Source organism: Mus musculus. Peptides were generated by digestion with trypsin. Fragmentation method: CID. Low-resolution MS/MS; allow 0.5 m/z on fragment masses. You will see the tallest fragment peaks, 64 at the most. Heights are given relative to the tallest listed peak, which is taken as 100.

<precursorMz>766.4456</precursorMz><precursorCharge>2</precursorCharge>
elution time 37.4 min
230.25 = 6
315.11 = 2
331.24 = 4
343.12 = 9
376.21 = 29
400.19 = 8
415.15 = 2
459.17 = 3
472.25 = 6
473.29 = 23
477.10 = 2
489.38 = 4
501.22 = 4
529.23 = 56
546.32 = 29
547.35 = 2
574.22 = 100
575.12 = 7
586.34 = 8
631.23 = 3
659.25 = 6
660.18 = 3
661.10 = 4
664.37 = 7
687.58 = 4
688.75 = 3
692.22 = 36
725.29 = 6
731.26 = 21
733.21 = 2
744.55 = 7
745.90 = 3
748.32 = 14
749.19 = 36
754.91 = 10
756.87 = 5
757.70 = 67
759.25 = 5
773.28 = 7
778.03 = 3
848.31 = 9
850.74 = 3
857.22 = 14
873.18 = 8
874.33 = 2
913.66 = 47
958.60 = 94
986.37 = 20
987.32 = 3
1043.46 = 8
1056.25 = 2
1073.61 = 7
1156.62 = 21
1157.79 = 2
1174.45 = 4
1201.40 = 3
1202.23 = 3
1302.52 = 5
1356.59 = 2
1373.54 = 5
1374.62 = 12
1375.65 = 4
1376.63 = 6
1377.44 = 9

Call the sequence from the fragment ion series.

Precursor: m/z 766.4456; charge: 2+; neutral mass: 1530.877 Da.

y series, reading in from the C-terminus, initial value water plus a proton (19.018):
y1 376.21: +357.19 = K(+229.16)
y2 489.38: +113.17 = L/I
y4 659.25: +169.87 = a mass that would fit A + V, or G + L/I
y 958.60: +299.35 = a mass that would fit L/I + W
y 1073.61: +115.01 = D
Spacing between the final y ion and MH+: 458.27 = a mass that would fit D + N, or Q + T, after taking off the terminal +229.16

b ladder, starting at 1.007 for a proton, read from the N-terminus:
b1 331.24: +330.23 = T with the terminal +229.16
b2 459.17: +127.93 = Q
b3 574.22: +115.05 = D
b4 631.23: +57.01 = G
b5 759.25: +128.02 = Q
b6 873.18: +113.93 = N
b7 986.37: +113.19 = L/I
b8 1043.46: +57.09 = G
b9 1156.62: +113.16 = L/I
Whole peptide (MH+, less water) minus the last b ion: 357.25 = K(+229.16)

With a calculated mass of 1530.877 Da, (tmt)-TQDGQNIGIK(tmt) is the matched peptide. The masses do not tell L from I, so that choice is not read from the ladders.

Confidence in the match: secure, 99%
Labelled peaks:
b1 331.24
y1 376.21
b2 459.17
y2-NH3 472.25
y2 489.38
y3-NH3 529.23
y3 or a3 546.32
b3 574.22
b3 isotope 575.12
b4 631.23
y4 659.25
y4 isotope 660.18
a5 731.26
parent-H2O++ 757.70
b5 759.25
b6 873.18
b6 isotope 874.33
y7 958.60
b7 986.37
b7 isotope 987.32
b8 1043.46
y8 1073.61
b9 1156.62
b9 isotope 1157.79